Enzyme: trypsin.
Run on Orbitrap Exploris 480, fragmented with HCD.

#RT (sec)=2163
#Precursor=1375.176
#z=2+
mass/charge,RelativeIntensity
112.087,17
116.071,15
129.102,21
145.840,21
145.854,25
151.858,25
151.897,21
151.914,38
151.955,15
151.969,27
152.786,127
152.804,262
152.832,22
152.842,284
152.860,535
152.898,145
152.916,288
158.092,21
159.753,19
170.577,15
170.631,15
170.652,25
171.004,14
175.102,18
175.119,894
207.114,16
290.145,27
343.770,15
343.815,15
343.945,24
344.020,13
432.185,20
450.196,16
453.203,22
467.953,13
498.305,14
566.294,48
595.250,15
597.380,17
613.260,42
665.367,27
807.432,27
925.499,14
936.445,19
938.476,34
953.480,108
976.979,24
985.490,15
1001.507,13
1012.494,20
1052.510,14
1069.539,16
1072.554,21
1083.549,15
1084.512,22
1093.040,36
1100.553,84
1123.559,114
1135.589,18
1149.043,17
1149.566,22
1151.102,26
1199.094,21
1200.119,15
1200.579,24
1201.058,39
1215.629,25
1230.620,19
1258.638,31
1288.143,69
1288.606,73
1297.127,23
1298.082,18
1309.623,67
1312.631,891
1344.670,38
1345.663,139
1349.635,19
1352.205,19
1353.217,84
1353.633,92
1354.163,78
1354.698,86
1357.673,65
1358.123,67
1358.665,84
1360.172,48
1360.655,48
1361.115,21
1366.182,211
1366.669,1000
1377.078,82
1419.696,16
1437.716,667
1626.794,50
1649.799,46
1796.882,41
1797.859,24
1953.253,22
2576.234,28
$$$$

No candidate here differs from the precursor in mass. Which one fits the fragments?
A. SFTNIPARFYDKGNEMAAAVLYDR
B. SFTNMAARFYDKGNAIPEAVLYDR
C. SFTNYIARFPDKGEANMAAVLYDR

C, which is SFTNYIARFPDKGEANMAAVLYDR. b and y ions that find a matching peak: 13 for A, 8 for B and 22 for C.

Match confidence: near certain
Fragment assignments:
112.087	Imm-R-NH3
158.092	y_1-NH3
175.119	y_1
207.114	a_2
290.145	y_2
432.185	b_4-H2O
450.196	b_4
453.203	y_3
566.294	y_4
595.250	b_5-H2O
613.260	b_5
665.367	y_5
807.432	y_7
936.445	b_8-NH3
938.476	y_8
953.480	b_8
976.979	y_17++
1012.494	y_18++
1052.510	y_9
1072.554	a_9
1100.553	b_9
1123.559	y_10
1199.094	y_21-NH3++
1230.620	b_22++
1309.623	y_12
1312.631	b_11
1366.182	parent-H2O++
1366.669	parent-NH3++
1419.696	y_13-H2O
1437.716	y_13
1626.794	b_14
1649.799	y_15
1796.882	y_16